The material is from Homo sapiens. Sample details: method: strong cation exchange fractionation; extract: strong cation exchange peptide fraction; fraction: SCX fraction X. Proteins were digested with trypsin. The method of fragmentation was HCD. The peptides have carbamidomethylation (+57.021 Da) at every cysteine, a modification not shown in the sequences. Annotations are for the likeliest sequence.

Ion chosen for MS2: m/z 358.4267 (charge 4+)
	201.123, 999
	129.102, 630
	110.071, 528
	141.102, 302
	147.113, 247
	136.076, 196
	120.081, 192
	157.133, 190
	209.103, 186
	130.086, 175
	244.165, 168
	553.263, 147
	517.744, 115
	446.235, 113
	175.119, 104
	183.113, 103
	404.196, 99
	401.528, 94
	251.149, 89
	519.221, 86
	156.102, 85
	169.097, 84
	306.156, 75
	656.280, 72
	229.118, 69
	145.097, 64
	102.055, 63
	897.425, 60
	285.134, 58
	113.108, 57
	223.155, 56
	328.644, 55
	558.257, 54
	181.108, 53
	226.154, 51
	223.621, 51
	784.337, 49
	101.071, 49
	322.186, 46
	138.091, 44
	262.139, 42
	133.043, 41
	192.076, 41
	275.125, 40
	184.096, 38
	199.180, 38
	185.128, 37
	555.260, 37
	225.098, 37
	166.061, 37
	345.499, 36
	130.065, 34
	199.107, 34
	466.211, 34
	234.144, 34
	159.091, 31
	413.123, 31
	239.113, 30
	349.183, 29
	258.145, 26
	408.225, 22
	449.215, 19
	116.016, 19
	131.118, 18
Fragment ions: 101.071 = immonium Q; 110.071 = immonium H; 129.102 = y1-H2O; 130.086 = y1-NH3; 133.043 = immonium C(cam); 141.102 = PA-CO internal; 147.113 = y1; 169.097 = PA internal; 181.108 = AH-CO internal; 201.123 = a2; 209.103 = AH internal; 223.155 = HL-CO internal; 226.154 = y2-H2O; 229.118 = b2; 244.165 = y2; 251.149 = HL internal; 306.156 = PAH internal; 322.186 = AHL internal; 328.644 = y5 2+; 345.499 = y8 3+; 401.528 = y10 3+; 404.196 = y3; 413.123 = HDC internal; 449.215 = y7 2+; 517.744 = y8 2+; 519.221 = y4; 553.263 = y9 2+; 656.280 = y5; 784.337 = y6; 897.425 = y7
Candidates, best first: {"DLPAHLQHDCPK": "secure, 99%"}
Modifications: only the fixed ones
Formula: C61H95N19O19S
Calculated monoisotopic mass: 1429.6772 Da
Intensity explained: 70%
Bond coverage: 10 of 11
Source protein: TNF receptor-associated factor 4 (TRAF4, Q9BUZ4)
Protein positions: 125-136
Organism: Homo sapiens